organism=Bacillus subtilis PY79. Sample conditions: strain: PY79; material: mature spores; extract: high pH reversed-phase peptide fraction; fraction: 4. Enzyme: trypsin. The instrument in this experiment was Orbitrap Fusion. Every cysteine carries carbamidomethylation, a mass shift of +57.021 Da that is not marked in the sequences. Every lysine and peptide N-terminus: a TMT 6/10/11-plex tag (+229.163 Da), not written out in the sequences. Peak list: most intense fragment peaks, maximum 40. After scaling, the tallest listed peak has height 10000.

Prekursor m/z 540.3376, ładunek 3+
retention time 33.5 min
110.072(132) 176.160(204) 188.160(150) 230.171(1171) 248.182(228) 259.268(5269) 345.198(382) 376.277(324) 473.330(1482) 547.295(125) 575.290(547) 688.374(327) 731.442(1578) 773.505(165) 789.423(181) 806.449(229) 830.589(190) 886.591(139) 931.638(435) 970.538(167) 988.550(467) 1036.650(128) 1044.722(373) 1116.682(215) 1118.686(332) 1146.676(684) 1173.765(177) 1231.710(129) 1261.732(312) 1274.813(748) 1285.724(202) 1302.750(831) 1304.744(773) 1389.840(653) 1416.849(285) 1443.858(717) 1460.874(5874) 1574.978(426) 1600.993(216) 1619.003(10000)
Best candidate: DTEITKPK (prob. 0.99)
PTMs: only the fixed ones
Chemical formula: C64[13C]12H130N13[15N]3O21
Calculated mass: 1617.9910 Da
Precursor error: -0.0 ppm
Share of listed intensity explained: 47%
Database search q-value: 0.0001
Source protein: Arginine transport ATP-binding protein ArtM (artM, P54537)
Neutral mass: 1617.991 Da
Residues the ladder does not order: none
Assignments:
110.072(132) [unassigned] 176.160(204) [unassigned] 188.160(150) [unassigned] 230.171(1171) [tag ion] 248.182(228) [unassigned] 259.268(5269) [unassigned] 345.198(382) [b1] 376.277(324) [y1] 473.330(1482) [y2] 547.295(125) [a3] 575.290(547) [b3] 688.374(327) [b4] 731.442(1578) [unassigned] 773.505(165) [unassigned] 789.423(181) [b5] 806.449(229) [unassigned] 830.589(190) [y3] 886.591(139) [unassigned] 931.638(435) [y4] 970.538(167) [unassigned] 988.550(467) [unassigned] 1036.650(128) [unassigned] 1044.722(373) [y5] 1116.682(215) [unassigned] 1118.686(332) [a6] 1146.676(684) [b6] 1173.765(177) [y6] 1231.710(129) [unassigned] 1261.732(312) [unassigned] 1274.813(748) [y7] 1285.724(202) [unassigned] 1302.750(831) [unassigned] 1304.744(773) [unassigned] 1389.840(653) [unassigned] 1416.849(285) [unassigned] 1443.858(717) [unassigned] 1460.874(5874) [unassigned] 1574.978(426) [unassigned] 1600.993(216) [unassigned] 1619.003(10000) [parent]